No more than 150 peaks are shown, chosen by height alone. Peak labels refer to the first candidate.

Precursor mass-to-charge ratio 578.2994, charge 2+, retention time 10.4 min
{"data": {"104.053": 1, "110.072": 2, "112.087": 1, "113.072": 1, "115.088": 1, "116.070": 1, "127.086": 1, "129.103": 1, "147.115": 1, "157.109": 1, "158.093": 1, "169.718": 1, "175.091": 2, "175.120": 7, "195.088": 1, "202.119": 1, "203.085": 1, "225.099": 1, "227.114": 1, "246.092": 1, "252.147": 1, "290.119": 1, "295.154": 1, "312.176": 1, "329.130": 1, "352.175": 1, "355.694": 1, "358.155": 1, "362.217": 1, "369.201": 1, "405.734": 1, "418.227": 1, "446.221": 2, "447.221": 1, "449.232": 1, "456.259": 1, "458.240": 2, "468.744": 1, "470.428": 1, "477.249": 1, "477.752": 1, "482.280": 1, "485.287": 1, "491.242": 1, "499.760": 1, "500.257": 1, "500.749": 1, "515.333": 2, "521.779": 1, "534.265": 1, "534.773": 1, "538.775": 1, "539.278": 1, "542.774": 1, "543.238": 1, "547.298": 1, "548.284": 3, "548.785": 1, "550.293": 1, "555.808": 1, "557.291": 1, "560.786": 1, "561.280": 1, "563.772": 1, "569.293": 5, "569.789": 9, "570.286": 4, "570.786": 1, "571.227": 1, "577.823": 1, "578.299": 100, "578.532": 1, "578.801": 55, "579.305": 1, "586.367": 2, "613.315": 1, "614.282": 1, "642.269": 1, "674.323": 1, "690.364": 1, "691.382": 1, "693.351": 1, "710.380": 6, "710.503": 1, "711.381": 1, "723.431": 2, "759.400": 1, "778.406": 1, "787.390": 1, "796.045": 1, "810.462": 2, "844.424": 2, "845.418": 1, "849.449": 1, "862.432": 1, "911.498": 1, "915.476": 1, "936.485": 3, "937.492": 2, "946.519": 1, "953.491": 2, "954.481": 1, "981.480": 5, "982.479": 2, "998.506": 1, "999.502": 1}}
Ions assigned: y(1) +R at 175.120; y(2) +H at 312.176; y(3) +G at 369.201; y(4) +I at 482.280; y(5) +M at 613.315; y(6) +P at 710.380; y(6)^2+ at 355.694; y(8)^2+ +SR at 477.249; y(9)^2+ +M at 542.774; b(2) +AM at 203.085; b(3) +S at 290.119; b(4) +R at 446.221; b(6) +PM at 674.323; b(7) +I at 787.390; b(8) +G at 844.424; b(9) +H at 981.480; b(9)^2+ at 491.242; y(1)-H2O at 157.109; y(1)-NH3 at 158.093; y(2)-NH3 at 295.154; y(3)-NH3 at 352.175; y(6)-NH3 at 693.351; y(7)-NH3 at 849.449; y(8)-NH3 at 936.485; y(8)-NH3^2+ at 468.744; y(9)-NH3^2+ at 534.265; a(2) at 175.091; a(4) at 418.227; a(7) at 759.400; a(9) at 953.491; prec-H2O^2+ at 569.293; prec-NH3^2+ at 569.789; prec^2+ at 578.299; int. GH at 195.088; imm(M) at 104.053; imm(H) at 110.072; imm(R-NH3) at 112.087; b(4) isotope at 447.221; y(8)^2+ isotope at 477.752; prec-NH3^2+ isotope at 570.286; prec-NH3^2+ 2nd isotope at 570.786; prec^2+ isotope at 578.801; prec^2+ 2nd isotope at 579.305; y(6) isotope at 711.381; y(8)-NH3 isotope at 937.492; b(9) isotope at 982.479
Ranking:
1. AMSRPMIGHR, 99%
Elemental formula: C47H82N18O12S2
Calculated mass: 1154.5801 Da
Precursor error: +3.6 ppm
Explained intensity: 85%
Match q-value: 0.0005
Precursor neutral mass: 1154.584 Da
Termini: one end was not made by the enzyme
Residues the ladder does not order: none

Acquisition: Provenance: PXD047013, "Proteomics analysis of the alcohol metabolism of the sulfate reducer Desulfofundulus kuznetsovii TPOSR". The sample material stems from Desulfofundulus sp. TPOSR. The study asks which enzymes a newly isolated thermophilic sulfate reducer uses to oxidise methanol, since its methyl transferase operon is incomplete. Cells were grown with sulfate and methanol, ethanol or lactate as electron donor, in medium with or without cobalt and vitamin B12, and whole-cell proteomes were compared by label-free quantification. The protease used was trypsin. Spectra were recorded on Orbitrap Exploris 480 using HCD fragmentation.